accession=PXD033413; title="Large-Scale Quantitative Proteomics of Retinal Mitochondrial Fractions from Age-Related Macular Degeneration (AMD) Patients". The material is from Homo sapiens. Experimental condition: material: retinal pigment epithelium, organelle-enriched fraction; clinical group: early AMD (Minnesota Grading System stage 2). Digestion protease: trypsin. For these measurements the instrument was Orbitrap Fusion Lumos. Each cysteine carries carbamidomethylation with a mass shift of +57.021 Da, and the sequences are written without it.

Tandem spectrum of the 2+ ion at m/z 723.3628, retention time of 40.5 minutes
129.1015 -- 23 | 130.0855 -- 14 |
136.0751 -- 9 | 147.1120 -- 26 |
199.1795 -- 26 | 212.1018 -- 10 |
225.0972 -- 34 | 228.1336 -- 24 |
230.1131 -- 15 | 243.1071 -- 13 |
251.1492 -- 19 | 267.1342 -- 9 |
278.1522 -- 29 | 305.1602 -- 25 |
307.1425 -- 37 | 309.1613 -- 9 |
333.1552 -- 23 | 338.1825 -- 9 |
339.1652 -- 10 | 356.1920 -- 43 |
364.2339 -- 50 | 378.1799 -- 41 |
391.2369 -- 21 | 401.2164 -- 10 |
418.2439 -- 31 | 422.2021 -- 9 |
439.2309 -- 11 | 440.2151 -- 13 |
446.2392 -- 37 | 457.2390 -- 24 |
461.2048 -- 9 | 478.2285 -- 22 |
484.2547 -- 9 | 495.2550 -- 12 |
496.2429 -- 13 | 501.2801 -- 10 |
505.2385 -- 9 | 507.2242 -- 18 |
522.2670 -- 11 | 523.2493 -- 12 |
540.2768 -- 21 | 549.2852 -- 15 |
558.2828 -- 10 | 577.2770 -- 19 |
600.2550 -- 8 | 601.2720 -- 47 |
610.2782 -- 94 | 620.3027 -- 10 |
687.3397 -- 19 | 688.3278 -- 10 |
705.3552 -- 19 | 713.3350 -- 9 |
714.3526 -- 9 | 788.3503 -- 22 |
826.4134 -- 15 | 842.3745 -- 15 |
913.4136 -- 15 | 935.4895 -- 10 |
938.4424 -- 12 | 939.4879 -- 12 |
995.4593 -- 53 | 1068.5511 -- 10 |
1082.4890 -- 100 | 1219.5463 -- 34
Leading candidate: IIHSGGFNLEACK (confidence 99%)
PTMs: only the fixed ones | Calculated monoisotopic mass: 1444.7133 Da | Precursor mass error: -1.5 ppm | Matched intensity: 53% | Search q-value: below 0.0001 | Organism: Homo sapiens | Measured neutral mass: 1444.711 Da | Stretches of unproven order: G6-N8
Explained peaks: [(129.1015, "y1-H2O"), (130.0855, "y1-NH3"), (147.1120, "y1"), (199.1795, "a2"), (225.0972, "HS internal"), (228.1336, "NL internal"), (251.1492, "IH internal"), (307.1425, "y2"), (338.1825, "IHS internal"), (364.2339, "b3"), (378.1799, "y3"), (461.2048, "y8-NH3²⁺"), (507.2242, "y4"), (601.2720, "y11-H2O²⁺"), (610.2782, "y11²⁺"), (620.3027, "y5"), (714.3526, "prec-H2O²⁺"), (826.4134, "b8"), (938.4424, "y8"), (939.4879, "b9"), (995.4593, "y9"), (1068.5511, "b10"), (1082.4890, "y10"), (1219.5463, "y11")]